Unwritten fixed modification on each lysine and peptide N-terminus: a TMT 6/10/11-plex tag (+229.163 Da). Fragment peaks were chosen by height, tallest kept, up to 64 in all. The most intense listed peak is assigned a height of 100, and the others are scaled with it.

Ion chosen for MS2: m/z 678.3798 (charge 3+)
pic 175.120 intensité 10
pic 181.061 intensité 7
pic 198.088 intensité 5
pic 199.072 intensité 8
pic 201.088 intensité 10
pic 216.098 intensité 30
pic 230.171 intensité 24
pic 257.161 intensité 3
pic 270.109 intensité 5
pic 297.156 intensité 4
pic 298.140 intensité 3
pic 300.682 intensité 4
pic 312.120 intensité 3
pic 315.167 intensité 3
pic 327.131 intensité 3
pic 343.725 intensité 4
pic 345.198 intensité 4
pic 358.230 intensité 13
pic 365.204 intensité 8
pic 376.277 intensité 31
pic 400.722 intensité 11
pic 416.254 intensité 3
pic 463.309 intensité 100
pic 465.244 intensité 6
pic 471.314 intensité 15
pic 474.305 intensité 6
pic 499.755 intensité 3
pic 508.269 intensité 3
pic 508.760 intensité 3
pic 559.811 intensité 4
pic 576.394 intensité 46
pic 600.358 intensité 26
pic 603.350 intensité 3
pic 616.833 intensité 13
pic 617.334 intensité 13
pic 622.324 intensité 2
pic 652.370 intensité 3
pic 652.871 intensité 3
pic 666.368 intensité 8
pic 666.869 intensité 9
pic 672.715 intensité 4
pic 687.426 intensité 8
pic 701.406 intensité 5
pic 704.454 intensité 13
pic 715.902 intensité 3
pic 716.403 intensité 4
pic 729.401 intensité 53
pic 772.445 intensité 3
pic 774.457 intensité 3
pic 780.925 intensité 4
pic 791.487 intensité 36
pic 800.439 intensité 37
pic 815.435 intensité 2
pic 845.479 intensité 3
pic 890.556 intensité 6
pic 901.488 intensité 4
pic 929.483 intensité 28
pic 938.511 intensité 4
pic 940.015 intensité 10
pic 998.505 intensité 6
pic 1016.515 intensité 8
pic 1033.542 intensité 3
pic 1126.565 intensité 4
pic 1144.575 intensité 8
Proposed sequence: DKETGENVVESIVR (strong)
Modifications: only the fixed ones; Chemical formula: C81[13C]8H151N21[15N]2O30; Calculated mass: 2032.1206 Da; Error: -1.5 ppm; Matched intensity: 15%; Bond coverage: 8 of 13; Observed mass: 2032.118 Da; Stretches of unproven order: K2-E3, T4-E6, S11-V13
Peak assignments:
175.120  y1
230.171  tag ion
257.161  y2-NH3
345.198  b1
416.254  b3^2+
474.305  y4
559.811  b6^2+
603.350  y5
616.833  b7^2+
617.334  b7^2+ iso1
666.368  b8^2+
666.869  b8^2+ iso1
672.715  p-NH3^3+
715.902  b9^2+
716.403  b9^2+ iso1

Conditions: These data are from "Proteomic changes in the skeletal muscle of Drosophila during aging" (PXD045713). Biological source: Drosophila melanogaster. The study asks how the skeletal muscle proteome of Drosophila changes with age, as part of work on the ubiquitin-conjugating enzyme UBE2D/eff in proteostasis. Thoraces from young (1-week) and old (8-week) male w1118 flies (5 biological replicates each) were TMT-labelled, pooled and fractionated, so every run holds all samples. Sample conditions: run type: fraction series; strain: w1118; material: thorax (skeletal muscle), male; mixed conditions: age 1 week and 8 weeks; fraction: 7. The protease used was trypsin. Mass spectrometer Orbitrap Fusion, fragmentation HCD.